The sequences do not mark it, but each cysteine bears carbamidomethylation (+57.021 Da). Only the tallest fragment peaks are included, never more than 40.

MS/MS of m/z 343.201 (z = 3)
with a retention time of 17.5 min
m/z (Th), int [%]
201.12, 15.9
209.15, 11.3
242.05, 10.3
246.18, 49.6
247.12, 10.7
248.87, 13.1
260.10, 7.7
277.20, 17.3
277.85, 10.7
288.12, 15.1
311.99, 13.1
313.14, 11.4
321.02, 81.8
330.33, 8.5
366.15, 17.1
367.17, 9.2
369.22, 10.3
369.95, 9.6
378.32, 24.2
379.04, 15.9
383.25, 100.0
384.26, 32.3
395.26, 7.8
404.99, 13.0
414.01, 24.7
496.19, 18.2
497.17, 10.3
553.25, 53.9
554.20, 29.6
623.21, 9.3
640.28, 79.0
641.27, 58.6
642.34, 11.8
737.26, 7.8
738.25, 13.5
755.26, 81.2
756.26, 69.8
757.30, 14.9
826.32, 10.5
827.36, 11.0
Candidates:
1. TVPAPTTGKR	highly likely, 85%
Modifications: none; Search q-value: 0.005; Protein: Succinate-semialdehyde dehydrogenase [NADP(+)] (gabD, P94428); Organism: Bacillus subtilis; Residues the ladder does not order: T1-V2, P5-R10
Labelled peaks: 201.12 [b2], 330.33 [y6 2+], 366.15 [y7 2+], 369.22 [b4], 827.36 [y8]

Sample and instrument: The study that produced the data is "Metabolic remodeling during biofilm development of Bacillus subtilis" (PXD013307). The biological source of the sample is Bacillus subtilis subsp. subtilis NCIB 3610 = ATCC 6051 = DSM 10. Proteolysis was carried out with trypsin. Fragmentation used: HCD. Fragment masses are of low resolution, good to about 0.5 m/z.